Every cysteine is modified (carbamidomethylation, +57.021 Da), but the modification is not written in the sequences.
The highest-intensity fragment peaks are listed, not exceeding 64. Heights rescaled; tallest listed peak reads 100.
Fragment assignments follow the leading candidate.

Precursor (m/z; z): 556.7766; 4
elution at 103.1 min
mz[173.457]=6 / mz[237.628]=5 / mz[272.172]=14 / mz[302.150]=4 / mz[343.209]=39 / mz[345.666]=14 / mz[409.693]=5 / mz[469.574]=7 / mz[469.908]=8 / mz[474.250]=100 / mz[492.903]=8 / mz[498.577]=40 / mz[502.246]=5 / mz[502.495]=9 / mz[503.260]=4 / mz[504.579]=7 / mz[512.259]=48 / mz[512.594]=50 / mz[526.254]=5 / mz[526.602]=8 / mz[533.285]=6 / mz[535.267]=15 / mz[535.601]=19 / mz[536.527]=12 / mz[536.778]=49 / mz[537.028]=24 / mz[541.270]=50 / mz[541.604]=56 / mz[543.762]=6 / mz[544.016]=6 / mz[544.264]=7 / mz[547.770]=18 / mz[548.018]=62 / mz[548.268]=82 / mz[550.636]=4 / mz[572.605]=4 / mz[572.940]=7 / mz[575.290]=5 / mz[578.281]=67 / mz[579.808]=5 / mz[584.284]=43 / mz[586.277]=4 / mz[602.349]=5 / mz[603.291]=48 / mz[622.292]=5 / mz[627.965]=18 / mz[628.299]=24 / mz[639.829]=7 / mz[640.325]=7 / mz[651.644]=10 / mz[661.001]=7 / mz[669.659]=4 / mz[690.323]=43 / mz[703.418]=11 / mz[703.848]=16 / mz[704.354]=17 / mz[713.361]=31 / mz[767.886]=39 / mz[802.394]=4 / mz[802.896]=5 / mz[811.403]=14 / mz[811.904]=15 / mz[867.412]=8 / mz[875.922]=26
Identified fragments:
237.628 y4++
272.172 y2
302.150 y5++
343.209 y3
345.666 y6++
409.693 y7++
469.574 b12+++
469.908 b12+++ isotope
474.250 y4
504.579 y13+++
512.259 b13+++
512.594 b13+++ isotope
541.270 b14+++
541.604 b14+++ isotope
584.284 b15+++
603.291 y5
627.965 b16+++
628.299 b16+++ isotope
639.829 b11++
640.325 b11++ isotope
651.644 b17+++
690.323 y6
713.361 b6
767.886 b13++
802.394 b14-H2O++
802.896 b14-NH3++
811.403 b14++
811.904 b14++ isotope
867.412 b15-NH3++
875.922 b15++
Top candidate: VTHLFDVHSLEQQSEMAPR (confidence 90%)
Monoisotopic mass: 2223.0743 Da
Precursor mass error: +1.4 ppm
Cleavages seen: 8 of 18
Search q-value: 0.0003
Stretches of unproven order: V1-D6, V7-E11, P18-R19

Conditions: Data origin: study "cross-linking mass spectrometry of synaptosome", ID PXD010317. The sample under study is from Mus musculus. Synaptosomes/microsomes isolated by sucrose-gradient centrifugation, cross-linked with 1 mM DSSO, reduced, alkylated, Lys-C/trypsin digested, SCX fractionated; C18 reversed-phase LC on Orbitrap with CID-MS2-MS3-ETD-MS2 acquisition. Sample conditions: run type: fraction series; strain: C57BL/6; material: hippocampus; extract: synaptosome fraction; treatment: DSSO cross-linking; fraction: SCX fraction 19. Protein digestion was performed with trypsin. Instrument = LTQ Orbitrap Elite; fragmentation = CID.